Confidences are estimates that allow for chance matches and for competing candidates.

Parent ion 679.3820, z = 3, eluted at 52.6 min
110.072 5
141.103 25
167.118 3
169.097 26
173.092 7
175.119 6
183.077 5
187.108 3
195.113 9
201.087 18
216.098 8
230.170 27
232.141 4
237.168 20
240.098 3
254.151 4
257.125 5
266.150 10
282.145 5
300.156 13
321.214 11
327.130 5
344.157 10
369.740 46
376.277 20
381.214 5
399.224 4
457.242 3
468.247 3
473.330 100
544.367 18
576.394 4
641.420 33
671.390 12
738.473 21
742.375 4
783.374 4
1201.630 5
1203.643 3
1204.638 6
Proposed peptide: EAVVSQQITSSPAPPAPK(+229.16)
Estimated confidence: confident, 99%
Alternative assignments: none
Chemical formula: C87[13C]4H151N22[15N]O29
Monoisotopic mass: 2035.1153 Da
Precursor error: +4.4 ppm
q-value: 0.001
Protein match: Small ribosomal subunit protein mS23 (mRpS23, Q8IP62)
Marked peaks: y1+ 376.277, y2+ 473.330, y2++ 237.168, y3+ 544.367, y4+ 641.420, y4++ 321.214, y5+ 738.473, y5++ 369.740, b2+ 201.087, b3+ 300.156, b4+ 399.224, b7+ 742.375, b2-H2O+ 183.077, b3-H2O+ 282.145, b4-H2O+ 381.214, b5-H2O+ 468.247, a2+ 173.092, int. PA-CO 141.103, int. PP-CO 167.118, int. PA 169.097, int. VS 187.108, int. PP 195.113, int. SQ 216.098, int. QQ 257.125, int. PAP 266.150, int. SQQ 344.157, int. SQQI 457.242, tag ion 230.170

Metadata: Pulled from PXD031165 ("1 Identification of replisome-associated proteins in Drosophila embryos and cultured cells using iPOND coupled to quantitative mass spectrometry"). This one is from Drosophila melanogaster. iPOND (isolation of proteins on nascent DNA) coupled to TMT quantitative proteomics was used to identify replication fork-associated proteins in post-MZT Drosophila embryos and cultured S2 cells. EdU pulse-labelled samples were compared with thymidine chase controls across biological replicates multiplexed in one TMT experiment per system. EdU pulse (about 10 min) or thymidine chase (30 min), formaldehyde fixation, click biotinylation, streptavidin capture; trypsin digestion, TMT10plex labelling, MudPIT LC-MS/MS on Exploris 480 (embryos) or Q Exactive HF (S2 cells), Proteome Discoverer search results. The proteins had been digested by trypsin. Which fragmentation method? HCD.